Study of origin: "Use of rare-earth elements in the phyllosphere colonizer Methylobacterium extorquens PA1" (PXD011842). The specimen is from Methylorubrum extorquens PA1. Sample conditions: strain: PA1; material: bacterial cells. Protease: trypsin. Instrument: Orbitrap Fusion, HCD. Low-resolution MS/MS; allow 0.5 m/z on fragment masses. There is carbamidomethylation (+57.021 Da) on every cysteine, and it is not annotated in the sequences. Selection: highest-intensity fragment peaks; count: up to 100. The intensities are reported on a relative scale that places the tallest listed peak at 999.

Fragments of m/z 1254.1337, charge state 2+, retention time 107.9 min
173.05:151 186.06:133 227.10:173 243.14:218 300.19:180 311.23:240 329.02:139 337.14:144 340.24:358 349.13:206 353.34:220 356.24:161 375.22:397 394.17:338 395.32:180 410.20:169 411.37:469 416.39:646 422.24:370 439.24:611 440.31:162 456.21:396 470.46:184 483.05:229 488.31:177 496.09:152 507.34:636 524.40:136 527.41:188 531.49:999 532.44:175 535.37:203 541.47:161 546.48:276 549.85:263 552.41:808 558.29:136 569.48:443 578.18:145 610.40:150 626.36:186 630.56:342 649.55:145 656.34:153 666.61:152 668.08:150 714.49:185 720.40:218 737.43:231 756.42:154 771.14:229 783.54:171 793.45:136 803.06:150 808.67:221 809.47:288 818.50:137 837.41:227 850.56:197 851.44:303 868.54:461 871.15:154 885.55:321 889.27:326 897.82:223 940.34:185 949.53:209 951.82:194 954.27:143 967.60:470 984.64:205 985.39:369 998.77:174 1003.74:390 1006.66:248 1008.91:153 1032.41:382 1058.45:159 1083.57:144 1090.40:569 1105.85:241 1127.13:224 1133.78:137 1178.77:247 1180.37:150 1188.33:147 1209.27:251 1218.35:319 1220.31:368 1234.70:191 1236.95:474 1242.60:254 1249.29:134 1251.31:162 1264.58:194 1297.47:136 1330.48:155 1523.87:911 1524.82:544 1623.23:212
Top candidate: GNANVINAMVPLANMFGYVN(+0.98)QLR, 95%
Modified residues: deamidation on N20
Elemental formula: C110H175N31O32S2
Share of listed intensity explained: 34%
Bond coverage: 11 of 22
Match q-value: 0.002
Source protein: Elongation factor G (fusA, A9W4P8)
Residues: 637-659
Precursor neutral mass: 2506.253 Da
Matched peaks:
mz,ion
416.39,y3
531.49,y4
630.56,y5
793.45,y6
850.56,y7
1242.60,y10
1523.87,y13
243.14,b3
456.21,b5
569.48,b6
885.55,b9
984.64,b10
340.24,b4-NH3
439.24,b5-NH3
552.41,b6-NH3
737.43,b8-NH3
868.54,b9-NH3
967.60,b10-NH3
541.47,a6
440.31,b5-NH3 isotope
532.44,y4 isotope
1524.82,y13 isotope